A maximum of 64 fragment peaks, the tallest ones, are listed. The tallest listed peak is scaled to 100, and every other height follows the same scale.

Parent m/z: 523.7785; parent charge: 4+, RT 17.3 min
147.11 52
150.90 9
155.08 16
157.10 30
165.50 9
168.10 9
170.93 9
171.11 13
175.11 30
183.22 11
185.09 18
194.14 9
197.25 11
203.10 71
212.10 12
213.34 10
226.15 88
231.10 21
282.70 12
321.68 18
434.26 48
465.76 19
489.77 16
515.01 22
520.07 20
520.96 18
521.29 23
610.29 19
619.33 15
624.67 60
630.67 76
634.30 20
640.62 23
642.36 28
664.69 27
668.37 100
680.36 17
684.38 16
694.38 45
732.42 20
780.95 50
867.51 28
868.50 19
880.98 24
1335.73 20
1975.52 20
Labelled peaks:
668.37  y11++
226.15  internal-PK
630.67  y16+++
203.10  b2
147.11  y1
780.95  y13++
434.26  y7++
694.38  internal-PKPLEE
175.11  a2
642.36  y5
867.51  y7
880.98  y15++
521.29  y13+++ isotope
231.10  internal-TE
732.42  y12++
1335.73  y11
185.09  b2-H2O
321.68  y5++
520.96  y13+++
489.77  y8-H2O++
Rank 1: TTEAEPKPLEEPKHETKK 0.90
Formula: C91H150N24O32 | Bond coverage: 8 of 17 | From protein: Putative RNA-binding protein 15B (RBM15B, Q8NDT2) | Organism: Homo sapiens

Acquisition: Sample from Homo sapiens. Sample details: strain: U2OS; treatment: untreated; time: 0 h; extract: His10-SUMO-2 conjugate purification (denaturing). Cleaved with trypsin. Ion dissociation was performed by HCD.